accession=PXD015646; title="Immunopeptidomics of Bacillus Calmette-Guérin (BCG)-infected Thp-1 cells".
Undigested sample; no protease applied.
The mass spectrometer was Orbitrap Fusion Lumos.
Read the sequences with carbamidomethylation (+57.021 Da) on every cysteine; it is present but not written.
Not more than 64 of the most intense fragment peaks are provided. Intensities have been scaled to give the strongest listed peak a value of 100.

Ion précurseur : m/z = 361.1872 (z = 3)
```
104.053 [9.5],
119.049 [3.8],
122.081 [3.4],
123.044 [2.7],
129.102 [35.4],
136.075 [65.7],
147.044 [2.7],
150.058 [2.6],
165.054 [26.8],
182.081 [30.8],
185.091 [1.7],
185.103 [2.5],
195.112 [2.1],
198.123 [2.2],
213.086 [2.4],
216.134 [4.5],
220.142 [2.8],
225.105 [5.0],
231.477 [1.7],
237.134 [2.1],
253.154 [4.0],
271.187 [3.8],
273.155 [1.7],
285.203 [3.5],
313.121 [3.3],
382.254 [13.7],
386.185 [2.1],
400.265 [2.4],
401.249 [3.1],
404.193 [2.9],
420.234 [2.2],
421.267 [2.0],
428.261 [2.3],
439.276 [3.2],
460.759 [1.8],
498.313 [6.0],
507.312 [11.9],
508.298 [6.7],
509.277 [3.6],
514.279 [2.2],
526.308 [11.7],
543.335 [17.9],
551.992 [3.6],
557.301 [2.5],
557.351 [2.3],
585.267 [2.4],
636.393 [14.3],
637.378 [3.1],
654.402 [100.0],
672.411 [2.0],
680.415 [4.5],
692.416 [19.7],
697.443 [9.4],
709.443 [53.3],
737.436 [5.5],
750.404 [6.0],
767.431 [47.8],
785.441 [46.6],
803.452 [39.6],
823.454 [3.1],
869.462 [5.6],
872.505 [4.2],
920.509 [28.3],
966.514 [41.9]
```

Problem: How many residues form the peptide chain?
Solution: It has 9 residues.

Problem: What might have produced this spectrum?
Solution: DPRKGSKMY
ID confidence: 0.98

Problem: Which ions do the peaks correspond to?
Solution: 182.081 is y1 +Y; 313.121 is y2 +M; 585.267 is y5 +GSK; 869.462 is y7 +RK; 966.514 is y8 +P; 213.086 is b2 +DP; 185.091 is a2; 273.155 is internal KGS; 382.254 is internal PRK; 401.249 is internal KGSK; 404.193 is internal GSKM; 439.276 is internal PRKG; 526.308 is internal PRKGS; 654.402 is internal PRKGSK; 104.053 is Imm-M; 136.075 is Imm-Y

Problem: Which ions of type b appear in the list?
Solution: b2.